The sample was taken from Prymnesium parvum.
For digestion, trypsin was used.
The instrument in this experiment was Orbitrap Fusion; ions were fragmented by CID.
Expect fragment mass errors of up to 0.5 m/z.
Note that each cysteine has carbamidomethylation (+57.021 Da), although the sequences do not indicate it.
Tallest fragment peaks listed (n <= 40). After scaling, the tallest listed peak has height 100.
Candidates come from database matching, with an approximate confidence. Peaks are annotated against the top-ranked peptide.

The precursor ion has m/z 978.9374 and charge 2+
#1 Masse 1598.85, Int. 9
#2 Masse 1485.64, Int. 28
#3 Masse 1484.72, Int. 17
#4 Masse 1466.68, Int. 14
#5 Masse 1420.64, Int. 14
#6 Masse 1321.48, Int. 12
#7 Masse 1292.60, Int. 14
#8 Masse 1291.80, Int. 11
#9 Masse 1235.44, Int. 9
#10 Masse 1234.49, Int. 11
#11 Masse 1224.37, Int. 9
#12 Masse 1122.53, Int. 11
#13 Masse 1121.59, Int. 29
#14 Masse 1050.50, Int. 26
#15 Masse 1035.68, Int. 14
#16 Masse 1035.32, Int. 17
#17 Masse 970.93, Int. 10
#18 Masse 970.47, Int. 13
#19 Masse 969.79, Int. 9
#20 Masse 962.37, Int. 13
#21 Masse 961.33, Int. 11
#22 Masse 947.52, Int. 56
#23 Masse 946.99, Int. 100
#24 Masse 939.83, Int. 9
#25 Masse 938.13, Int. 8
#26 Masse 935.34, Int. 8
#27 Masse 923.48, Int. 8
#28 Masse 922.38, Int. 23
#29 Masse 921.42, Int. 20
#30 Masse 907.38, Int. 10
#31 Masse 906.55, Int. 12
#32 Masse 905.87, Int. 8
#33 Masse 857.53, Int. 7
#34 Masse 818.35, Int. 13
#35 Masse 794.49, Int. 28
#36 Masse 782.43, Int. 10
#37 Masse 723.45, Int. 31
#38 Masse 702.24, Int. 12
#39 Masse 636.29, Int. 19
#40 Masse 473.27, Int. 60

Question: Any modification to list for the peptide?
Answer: Yes. Modification list: oxidation on M4.

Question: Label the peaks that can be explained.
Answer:
473.27  y5+
636.29  y6+
723.45  y7+
794.49  y8+
922.38  y9+
1050.50  y10+
1121.59  y11+
1291.80  y13+
1598.85  y15+
857.53  y16++
921.42  y17++
1035.32  b9+
1321.48  b12+
1484.72  b13+
818.35  b7-H2O+
1466.68  b13-H2O+
1234.49  b11+ or y12+
969.79  p-H2O++
923.48  y9+ isotope
1122.53  y11+ isotope

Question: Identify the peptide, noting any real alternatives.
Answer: DKDM[Oxidation]CGLAQQASYPTGAK
Reliability: confident, 99%

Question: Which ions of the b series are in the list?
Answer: b9, b12 and b13.

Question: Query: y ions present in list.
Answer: y5, y6, y7, y8, y9, y10, y11, y13, y15, y16 and y17.

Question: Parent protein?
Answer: Uncharacterized protein (AB1Y20_019525, A0AB34JUC5), residues 317 to 334 (not unique: other genes encoding it, 8).

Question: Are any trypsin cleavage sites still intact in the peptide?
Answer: n = 1; after K2.